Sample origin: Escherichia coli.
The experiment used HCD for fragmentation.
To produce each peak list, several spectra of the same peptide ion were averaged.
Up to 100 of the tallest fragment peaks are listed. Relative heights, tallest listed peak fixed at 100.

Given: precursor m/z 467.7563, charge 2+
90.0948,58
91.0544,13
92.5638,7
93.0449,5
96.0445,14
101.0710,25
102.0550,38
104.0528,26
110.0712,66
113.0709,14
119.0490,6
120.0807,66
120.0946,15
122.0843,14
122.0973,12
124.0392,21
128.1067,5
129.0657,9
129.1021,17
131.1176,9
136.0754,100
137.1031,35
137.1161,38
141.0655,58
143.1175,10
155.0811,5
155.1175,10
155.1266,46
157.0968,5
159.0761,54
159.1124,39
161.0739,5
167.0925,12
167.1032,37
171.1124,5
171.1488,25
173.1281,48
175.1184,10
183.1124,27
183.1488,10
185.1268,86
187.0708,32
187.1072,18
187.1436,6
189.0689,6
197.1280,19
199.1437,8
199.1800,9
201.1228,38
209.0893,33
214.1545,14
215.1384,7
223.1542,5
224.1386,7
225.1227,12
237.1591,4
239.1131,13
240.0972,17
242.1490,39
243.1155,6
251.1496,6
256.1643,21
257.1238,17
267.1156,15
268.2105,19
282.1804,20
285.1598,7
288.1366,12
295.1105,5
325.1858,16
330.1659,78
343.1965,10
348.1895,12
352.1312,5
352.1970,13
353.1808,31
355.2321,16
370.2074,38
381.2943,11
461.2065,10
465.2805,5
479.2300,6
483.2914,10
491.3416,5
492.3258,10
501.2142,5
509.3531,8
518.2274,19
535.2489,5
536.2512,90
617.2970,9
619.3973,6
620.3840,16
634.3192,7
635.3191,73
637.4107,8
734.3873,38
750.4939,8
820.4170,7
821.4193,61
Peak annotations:
- y_1 +R(+10.01), 185.1268
- y_2 +Y, 348.1895
- y_3 +M, 479.2300
- y_4 +G, 536.2512
- y_5 +V, 635.3191
- y_6 +V, 734.3873
- y_7 +S, 821.4193
- b_2 +IS, 201.1228
- b_2-H2O, 183.1124
- b_3-H2O, 282.1804
- a_2, 173.1281
- internal-VVG, 256.1643
- internal-VGM, 288.1366
- internal-SVVG, 343.1965
- internal-GMY, 352.1312
- M immonium, 104.0528
- Y immonium, 136.0754
Candidates:
1. ISVVGMYR(+10.01), almost certain
PTMs: a heavy SILAC label on R8
Calculated monoisotopic mass: 933.4981 Da
Intensity explained: 31%
Bond coverage: 7 of 7
Species: Escherichia coli